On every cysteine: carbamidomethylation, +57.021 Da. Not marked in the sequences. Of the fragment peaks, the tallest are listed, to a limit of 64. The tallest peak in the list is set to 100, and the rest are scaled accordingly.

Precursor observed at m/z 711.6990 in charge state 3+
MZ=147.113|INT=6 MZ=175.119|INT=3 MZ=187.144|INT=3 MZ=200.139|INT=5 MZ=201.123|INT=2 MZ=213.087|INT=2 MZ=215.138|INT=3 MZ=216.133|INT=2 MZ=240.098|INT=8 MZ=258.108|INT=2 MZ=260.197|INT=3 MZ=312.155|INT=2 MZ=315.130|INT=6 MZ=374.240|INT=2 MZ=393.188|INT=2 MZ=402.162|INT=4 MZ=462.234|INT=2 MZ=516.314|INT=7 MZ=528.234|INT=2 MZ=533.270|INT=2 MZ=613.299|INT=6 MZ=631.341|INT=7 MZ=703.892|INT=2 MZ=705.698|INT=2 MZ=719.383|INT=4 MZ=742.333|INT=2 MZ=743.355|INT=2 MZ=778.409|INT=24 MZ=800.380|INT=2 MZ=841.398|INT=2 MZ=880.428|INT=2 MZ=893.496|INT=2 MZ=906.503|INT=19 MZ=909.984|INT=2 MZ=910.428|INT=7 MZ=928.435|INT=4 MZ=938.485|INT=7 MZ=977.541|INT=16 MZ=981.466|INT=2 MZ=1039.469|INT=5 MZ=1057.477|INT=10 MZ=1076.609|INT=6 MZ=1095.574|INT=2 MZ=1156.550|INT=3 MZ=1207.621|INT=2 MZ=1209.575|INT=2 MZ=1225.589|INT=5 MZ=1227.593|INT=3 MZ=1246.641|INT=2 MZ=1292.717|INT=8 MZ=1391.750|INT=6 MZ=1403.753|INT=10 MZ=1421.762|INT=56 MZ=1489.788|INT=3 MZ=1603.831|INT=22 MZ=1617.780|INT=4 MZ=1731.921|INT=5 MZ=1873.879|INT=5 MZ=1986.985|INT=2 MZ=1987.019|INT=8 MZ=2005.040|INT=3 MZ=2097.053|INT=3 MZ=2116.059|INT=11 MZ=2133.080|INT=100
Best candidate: [Acetyl]-SQGSKPDVSEVAKFDAANLK (very high, 99%)
Modifications: acetylation on the N-terminus; Elemental formula: C92H149N25O33; Theoretical neutral mass: 2132.0750 Da; Explained intensity: 70%; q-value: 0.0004; Taxon: Nematostella vectensis; Order not shown by the fragments: S1-Q2, P6-D7
Ions assigned: precursor = 2133.080 | y7 = 778.409 | y15 = 1603.831 | y8 = 906.503 | y9 = 977.541 | b10 = 1057.477 | b2-18 = 240.098 | y19-17 = 1987.019 | y6 = 631.341 | b9-18 = 910.428 | y5 = 516.314 | y18(2+) = 938.485 | y1 = 147.113 | y10 = 1076.609 | b3 = 315.130 | y13 = 1391.750 | AK internal = 200.139 | b10-18 = 1039.469 | y16 = 1731.921 | b18 = 1873.879 | b15 = 1617.780 | b4 = 402.162 | b9 = 928.435 | b11 = 1156.550 | y2 = 260.197 | b12 = 1227.593 | b2 = 258.108 | y3 = 374.240 | precursor-18(3+) = 705.698 | b7 = 742.333 | SK internal = 216.133 | PD internal = 213.087 | b8 = 841.398 | b19 = 1986.985 | b17(2+) = 880.428 | y17(2+) = 909.984 | b12-18 = 1209.575 | b15-18(2+) = 800.380 | PDV internal = 312.155 | AKFD internal = 462.234

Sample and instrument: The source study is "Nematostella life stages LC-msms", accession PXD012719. Organism: Nematostella vectensis. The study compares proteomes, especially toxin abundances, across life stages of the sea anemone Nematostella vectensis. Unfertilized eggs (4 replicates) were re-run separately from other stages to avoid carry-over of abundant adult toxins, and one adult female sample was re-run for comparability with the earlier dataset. The protease used was trypsin. Instrument: Q Exactive. These are deconvoluted peaks, so an ion of higher charge, the precursor included, can appear at its 1+ m/z.